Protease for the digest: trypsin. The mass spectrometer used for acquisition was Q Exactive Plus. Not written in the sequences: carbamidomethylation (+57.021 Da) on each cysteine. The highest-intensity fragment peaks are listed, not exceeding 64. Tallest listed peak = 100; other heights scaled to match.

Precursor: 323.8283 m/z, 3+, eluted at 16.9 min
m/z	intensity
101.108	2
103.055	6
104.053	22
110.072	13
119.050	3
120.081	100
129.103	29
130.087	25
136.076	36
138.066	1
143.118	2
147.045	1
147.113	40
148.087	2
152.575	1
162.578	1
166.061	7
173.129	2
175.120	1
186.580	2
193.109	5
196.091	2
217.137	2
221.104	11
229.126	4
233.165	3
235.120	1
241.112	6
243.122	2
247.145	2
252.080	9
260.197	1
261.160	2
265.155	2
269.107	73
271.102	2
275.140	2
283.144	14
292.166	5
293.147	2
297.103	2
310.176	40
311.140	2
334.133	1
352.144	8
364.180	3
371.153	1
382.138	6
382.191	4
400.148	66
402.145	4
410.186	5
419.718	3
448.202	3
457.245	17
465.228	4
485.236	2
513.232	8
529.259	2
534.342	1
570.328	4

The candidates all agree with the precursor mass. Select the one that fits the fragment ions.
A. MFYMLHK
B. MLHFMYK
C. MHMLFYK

C - MHMLFYK. Matched b and y fragment ions: 2 for A, 5 for B and 9 for C.

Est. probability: 99%
Peaks accounted for: 101.108 Imm-K, 104.053 Imm-M, 110.072 Imm-H, 120.081 Imm-F, 129.103 y1-H2O, 130.087 y1-NH3, 136.076 Imm-Y, 147.113 y1, 229.126 y3^2, 233.165 int LF-CO, 241.112 a2, 261.160 int LF, 269.107 b2, 283.144 int FY-CO, 292.166 y2-H2O, 293.147 y2-NH3, 310.176 y2, 311.140 int FY, 382.138 b3-H2O, 382.191 int HML, 400.148 b3, 419.718 y6^2, 457.245 y3, 485.236 prec^2, 513.232 b4, 529.259 int HMLF, 570.328 y4